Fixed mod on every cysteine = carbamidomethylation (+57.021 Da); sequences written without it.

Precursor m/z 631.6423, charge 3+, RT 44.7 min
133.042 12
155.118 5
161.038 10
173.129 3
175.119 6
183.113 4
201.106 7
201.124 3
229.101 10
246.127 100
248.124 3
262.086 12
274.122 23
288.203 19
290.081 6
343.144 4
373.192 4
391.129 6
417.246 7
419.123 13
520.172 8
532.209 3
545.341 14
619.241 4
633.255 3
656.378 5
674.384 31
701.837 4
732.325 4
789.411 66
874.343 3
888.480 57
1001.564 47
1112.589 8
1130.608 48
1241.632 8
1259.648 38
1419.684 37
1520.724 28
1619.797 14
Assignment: CIVTCEELVDEKEIR
ID confidence: high
Next best: none close
Modifications: only the fixed ones; Formula: C78H133N21O29S2; Monoisotopic mass: 1891.9019 Da; Precursor error: +1.6 ppm; Explained intensity: 93%; Neutral mass: 1891.905 Da
Peak identities: 175.119 [y1], 288.203 [y2], 417.246 [y3], 545.341 [y4], 674.384 [y5], 789.411 [y6], 888.480 [y7], 1001.564 [y8], 1130.608 [y9], 1259.648 [y10], 1419.684 [y11], 1520.724 [y12], 1619.797 [y13], 274.122 [b2], 373.192 [b3], 656.378 [y5-H2O], 1112.589 [y9-H2O], 1241.632 [y10-H2O], 701.837 [y11-NH3^2+], 874.343 [b7-H2O], 133.042 [a1], 246.127 [a2], 173.129 [int VT-CO], 183.113 [int VT-H2O], 201.124 [int VT], 262.086 [int TC], 290.081 [int CE], 391.129 [int TCE], 419.123 [int CEE], 520.172 [int TCEE], 532.209 [int CEEL]

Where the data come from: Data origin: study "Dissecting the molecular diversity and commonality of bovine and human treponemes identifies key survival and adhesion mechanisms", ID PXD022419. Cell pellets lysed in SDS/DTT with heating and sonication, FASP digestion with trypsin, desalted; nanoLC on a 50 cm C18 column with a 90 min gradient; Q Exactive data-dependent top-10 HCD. Experimental condition: organism: Treponema phagedenis; material: cell pellet. Enzyme used for proteolysis: trypsin. Tandem mass spectra were obtained on Q Exactive.